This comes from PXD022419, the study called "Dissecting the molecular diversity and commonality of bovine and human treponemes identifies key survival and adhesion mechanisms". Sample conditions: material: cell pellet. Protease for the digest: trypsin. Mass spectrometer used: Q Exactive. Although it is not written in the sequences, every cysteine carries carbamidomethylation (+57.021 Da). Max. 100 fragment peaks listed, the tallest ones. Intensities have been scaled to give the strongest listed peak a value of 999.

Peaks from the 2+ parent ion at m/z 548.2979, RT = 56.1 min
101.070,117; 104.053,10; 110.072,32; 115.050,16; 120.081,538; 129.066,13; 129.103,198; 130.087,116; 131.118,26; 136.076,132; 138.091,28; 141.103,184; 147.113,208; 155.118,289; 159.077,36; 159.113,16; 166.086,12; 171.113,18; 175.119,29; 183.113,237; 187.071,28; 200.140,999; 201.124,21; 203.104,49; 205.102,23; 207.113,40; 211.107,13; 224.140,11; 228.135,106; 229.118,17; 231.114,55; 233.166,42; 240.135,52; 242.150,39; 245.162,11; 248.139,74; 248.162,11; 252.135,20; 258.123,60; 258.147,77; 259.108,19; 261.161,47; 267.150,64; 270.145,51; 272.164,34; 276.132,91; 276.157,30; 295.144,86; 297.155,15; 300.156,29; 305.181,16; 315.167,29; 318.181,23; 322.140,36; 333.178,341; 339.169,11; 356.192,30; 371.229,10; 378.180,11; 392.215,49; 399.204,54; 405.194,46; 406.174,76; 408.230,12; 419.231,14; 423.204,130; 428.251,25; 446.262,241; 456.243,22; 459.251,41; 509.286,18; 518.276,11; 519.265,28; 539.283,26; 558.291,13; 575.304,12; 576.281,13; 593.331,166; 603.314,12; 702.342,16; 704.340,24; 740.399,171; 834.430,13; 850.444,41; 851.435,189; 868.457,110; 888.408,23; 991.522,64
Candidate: NIQFFLGEK
Match probability: 0.99
Molecular formula: C52H78N12O14
Mass error: +4.7 ppm
Explained intensity: 65%
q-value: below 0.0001
Source protein: Uncharacterized protein (FUT82_07425, A0A0B7GVD1)
Marked peaks: 200.14 [a2], 120.08 [imm(F)], 333.18 [y3], 446.26 [y4], 147.11 [y1], 129.10 [y1-H2O], 851.44 [y7-NH3], 740.40 [y6], 593.33 [y5], 423.20 [internal QFF], 101.07 [imm(Q)], 130.09 [y1-NH3], 868.46 [y7], 228.14 [b2], 295.14 [internal FF], 258.15 [y2-H2O], 267.15 [internal FF-CO], 261.16 [internal FL], 233.17 [internal FL-CO], 850.44 [y7-H2O], 242.15 [internal IQ], 159.08 [internal GE-CO], 276.16 [y2], 356.19 [b3], 300.16 [internal LGE], 315.17 [y3-H2O], 187.07 [internal GE], 428.25 [y4-H2O], 318.18 [internal FLG], 171.11 [internal LG], 211.11 [b2-NH3], 408.23 [internal FFL], 339.17 [b3-NH3]